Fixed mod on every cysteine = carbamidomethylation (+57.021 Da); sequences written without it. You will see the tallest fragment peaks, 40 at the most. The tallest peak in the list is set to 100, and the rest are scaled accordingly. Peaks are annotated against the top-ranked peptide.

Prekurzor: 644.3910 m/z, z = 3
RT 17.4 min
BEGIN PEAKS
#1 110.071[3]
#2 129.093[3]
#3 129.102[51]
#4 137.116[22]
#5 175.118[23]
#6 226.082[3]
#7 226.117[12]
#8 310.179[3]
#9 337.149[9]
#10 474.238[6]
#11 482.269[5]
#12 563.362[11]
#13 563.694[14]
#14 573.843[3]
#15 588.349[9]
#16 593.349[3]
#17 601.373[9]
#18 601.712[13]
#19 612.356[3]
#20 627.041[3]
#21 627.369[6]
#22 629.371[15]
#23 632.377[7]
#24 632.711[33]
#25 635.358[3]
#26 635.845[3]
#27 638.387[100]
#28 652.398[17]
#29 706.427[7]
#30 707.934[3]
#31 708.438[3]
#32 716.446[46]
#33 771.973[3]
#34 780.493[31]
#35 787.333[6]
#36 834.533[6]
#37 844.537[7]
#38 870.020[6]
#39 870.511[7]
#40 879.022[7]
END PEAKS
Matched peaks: {"y1+": 175.118, "y4+": 593.349, "y5+": 706.427, "y6+": 834.533, "y9++": 588.349, "y10++": 652.398, "y11++": 716.446, "y12++": 780.493, "y13++": 844.537, "y13+++": 563.362, "y14+++": 601.373, "b7+": 870.511, "b14++": 879.022, "y11-NH3++": 707.934, "y12-NH3++": 771.973, "b2-H2O+": 226.082, "b4-H2O+": 482.269, "b14-H2O++": 870.020, "parent-H2O+++": 638.387, "y13+++ isotope": 563.694, "y14+++ isotope": 601.712, "y11-NH3++ isotope": 708.438}
Peptide matches:
  ENKKKKNNIKLYVRR, probability 99%
Chemical formula: C85H151N29O22
Explained intensity: 64%
Backbone bonds with an ion: 11 of 14
Neutral mass: 1930.151 Da
Residues the ladder does not order: N8-I9, Y12-R14

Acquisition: The material is from Homo sapiens. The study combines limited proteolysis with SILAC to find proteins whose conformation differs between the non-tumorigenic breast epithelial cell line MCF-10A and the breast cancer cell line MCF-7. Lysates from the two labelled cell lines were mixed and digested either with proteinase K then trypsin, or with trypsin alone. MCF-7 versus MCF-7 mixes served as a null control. Experimental condition: material: cell lysate; method: SILAC, Q Exactive; silac pair: MCF-10A vs MCF-7. Ion dissociation was performed by HCD.